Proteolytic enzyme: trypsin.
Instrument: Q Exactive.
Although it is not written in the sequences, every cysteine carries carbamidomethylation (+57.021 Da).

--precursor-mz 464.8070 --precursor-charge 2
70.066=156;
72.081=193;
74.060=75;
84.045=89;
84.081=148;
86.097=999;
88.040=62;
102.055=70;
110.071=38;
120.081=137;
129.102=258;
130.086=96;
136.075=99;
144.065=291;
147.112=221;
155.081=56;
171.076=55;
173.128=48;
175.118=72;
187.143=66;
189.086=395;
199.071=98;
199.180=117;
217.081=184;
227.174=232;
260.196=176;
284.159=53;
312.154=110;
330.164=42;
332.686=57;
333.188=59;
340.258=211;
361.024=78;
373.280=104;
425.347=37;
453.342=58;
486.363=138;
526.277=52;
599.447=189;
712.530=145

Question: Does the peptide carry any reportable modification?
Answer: No modifications to list.

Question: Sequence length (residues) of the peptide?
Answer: Number of residues: 8.

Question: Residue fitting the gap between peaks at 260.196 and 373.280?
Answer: A residue mass of 113.084, that of leucine or isoleucine (L/I), matches the observed gap of 113.084.

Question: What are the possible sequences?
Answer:
1. DTLLLLLK [99%]

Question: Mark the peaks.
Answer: 74.060 = Imm-T, 84.081 = Imm-K-NH3, 86.097 = Imm-L/I, 88.040 = a(1), 129.102 = y(1)-H2O, 130.086 = y(1)-NH3, 147.112 = y(1), 189.086 = a(2), 199.071 = b(2)-H2O, 199.180 = internal LL-CO, 217.081 = b(2), 227.174 = internal LL, 260.196 = y(2), 312.154 = b(3)-H2O, 330.164 = b(3), 340.258 = internal LLL, 373.280 = y(3), 453.342 = internal LLLL, 486.363 = y(4), 599.447 = y(5), 712.530 = y(6)